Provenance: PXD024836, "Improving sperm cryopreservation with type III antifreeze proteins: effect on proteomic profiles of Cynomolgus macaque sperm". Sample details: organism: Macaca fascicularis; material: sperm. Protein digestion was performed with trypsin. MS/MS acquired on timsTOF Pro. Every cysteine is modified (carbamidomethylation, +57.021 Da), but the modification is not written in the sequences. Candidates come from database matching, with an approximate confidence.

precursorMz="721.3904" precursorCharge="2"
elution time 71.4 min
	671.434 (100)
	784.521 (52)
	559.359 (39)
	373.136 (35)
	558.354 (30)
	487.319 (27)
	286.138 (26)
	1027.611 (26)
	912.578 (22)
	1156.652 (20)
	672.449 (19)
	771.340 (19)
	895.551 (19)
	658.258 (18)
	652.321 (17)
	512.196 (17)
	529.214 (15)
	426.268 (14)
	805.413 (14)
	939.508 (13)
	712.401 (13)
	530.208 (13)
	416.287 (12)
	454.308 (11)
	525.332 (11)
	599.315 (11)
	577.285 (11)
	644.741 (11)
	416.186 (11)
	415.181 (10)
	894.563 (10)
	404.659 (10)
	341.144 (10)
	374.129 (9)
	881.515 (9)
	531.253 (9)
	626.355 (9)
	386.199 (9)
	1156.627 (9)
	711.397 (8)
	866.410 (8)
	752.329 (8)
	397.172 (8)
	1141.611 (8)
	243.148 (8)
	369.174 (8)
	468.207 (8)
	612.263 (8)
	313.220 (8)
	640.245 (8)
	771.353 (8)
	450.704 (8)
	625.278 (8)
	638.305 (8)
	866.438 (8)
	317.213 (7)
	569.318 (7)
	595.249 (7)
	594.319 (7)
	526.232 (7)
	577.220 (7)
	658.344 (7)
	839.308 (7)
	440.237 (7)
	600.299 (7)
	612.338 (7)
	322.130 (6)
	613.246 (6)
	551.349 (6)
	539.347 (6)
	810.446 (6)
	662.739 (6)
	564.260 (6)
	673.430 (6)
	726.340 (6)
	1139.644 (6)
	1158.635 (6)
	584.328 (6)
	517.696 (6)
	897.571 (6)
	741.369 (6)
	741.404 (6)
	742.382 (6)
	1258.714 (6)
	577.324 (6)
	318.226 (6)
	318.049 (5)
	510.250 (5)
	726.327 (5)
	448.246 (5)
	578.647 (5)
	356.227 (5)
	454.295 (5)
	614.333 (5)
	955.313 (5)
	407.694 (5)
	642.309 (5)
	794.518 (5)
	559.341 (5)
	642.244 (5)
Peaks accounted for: 286.138 [b3], 317.213 [y3], 397.172 [b4-H2O], 415.181 [b4], 416.287 [y4], 426.268 [int. QLLA], 487.319 [y5], 512.196 [b5-H2O], 530.208 [b5], 558.354 [y6], 626.355 [y12-H2O(2+)], 640.245 [b6-H2O], 658.258 [b6], 671.434 [y7], 712.401 [precursor-H2O(2+)], 771.353 [b7], 784.521 [y8], 866.438 [b8-H2O], 895.551 [y9-NH3], 912.578 [y9], 1027.611 [y10], 1139.644 [y11-NH3], 1156.652 [y11]
Match: DGLEDQLLAAVVAK
ID confidence: almost certain
Other candidates: none in contention
PTMs: none
Molecular formula: C63H108N16O22
Calculated mass: 1440.7824 Da
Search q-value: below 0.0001
Precursor neutral mass: 1440.766 Da
Stretches of unproven order: D1-L3, V12-K14